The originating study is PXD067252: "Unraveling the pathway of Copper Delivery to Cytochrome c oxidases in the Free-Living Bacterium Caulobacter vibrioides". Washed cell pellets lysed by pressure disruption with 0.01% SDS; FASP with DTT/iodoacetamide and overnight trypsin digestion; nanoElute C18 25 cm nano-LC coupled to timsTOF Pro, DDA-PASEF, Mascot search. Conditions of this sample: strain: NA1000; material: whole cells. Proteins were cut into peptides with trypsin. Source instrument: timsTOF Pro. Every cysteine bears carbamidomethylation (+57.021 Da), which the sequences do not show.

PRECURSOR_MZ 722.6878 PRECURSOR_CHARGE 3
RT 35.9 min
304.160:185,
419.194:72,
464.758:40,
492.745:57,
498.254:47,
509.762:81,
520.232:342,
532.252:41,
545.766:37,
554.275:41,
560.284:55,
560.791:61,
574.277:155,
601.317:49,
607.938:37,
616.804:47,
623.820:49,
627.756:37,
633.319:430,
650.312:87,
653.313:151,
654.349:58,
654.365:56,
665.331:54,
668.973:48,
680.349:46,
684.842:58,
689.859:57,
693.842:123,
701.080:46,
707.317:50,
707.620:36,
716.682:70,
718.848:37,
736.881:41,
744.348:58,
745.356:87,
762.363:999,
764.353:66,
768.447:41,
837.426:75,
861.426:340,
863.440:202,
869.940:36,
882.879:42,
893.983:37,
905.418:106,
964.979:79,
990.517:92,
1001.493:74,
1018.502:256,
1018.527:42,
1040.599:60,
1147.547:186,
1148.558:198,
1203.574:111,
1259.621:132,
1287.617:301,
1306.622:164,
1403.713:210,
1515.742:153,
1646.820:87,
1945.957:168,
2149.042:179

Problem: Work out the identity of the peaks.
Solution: 304.160 = y2, 419.194 = y3, 520.232 = y4, 633.319 = y5, 762.363 = y6, 861.426 = y7, 1148.558 = y10, 1945.957 = y17, 650.312 = b5, 905.418 = b8, 1018.502 = b9, 509.762 = b9²⁺, 1147.547 = b10, 574.277 = b10²⁺, 653.313 = b12²⁺, 1646.820 = b15, 744.348 = y6-H2O, 964.979 = y17-NH3²⁺, 1001.493 = b9-NH3, 1287.617 = b12-H2O, 693.842 = b13-H2O²⁺, 1515.742 = b14-H2O, 990.517 = a9, 716.682 = prec-H2O³⁺, 498.254 = internal PTGLE

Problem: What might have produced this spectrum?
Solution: GYCLRPTGLEGTVELTDER, probability 0.99

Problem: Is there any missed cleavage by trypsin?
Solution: No.

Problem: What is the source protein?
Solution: Lipoprotein (CCNA_03167, A0A0H3CCJ3), residues 217 to 235.

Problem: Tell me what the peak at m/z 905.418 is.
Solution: The identity of the m/z 905.418 peak is b8: the first 8 residues (GYCLRPTG), charge 1+.

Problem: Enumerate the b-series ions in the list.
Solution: b5, b8, b9, b10, b12 and b15.